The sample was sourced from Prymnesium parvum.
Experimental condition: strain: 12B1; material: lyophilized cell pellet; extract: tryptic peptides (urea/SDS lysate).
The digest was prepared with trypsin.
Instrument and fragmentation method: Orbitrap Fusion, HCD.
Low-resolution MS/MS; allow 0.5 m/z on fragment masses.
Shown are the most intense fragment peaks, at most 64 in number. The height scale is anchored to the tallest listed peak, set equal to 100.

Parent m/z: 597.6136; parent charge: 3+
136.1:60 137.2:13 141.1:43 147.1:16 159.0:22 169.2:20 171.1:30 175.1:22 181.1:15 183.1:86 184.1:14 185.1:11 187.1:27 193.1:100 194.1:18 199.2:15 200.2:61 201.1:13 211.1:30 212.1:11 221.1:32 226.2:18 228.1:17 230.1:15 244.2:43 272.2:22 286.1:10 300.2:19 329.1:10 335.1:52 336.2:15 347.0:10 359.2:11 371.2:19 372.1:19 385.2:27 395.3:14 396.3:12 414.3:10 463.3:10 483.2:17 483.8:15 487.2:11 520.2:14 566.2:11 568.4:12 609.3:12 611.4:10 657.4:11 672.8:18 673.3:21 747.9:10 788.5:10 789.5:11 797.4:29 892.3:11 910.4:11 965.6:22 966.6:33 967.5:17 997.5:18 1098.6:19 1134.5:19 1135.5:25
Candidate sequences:
- GYNIPLC[+57.0215]ADMHFQPK - 0.99
Chemical formula: C80H119N21O22S2 | Theoretical neutral mass: 1789.8280 Da | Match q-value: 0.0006 | Protein: 4-hydroxy-3-methylbut-2-en-1-yl diphosphate synthase (ferredoxin), chloroplastic (AB1Y20_000361, A0AB34K8B9) | Taxon: Prymnesium parvum | Observed mass: 1789.819 Da | Residues the ladder does not order: G1-Y2, P5-C7, A8-M10, H11-Q13
Labelled peaks: 136.1 -> immonium Y, 147.1 -> y1, 193.1 -> a2, 221.1 -> b2, 226.2 -> y2-H2O, 244.2 -> y2, 335.1 -> b3, 487.2 -> y8²⁺, 568.4 -> b10²⁺, 672.8 -> y11²⁺, 1135.5 -> b10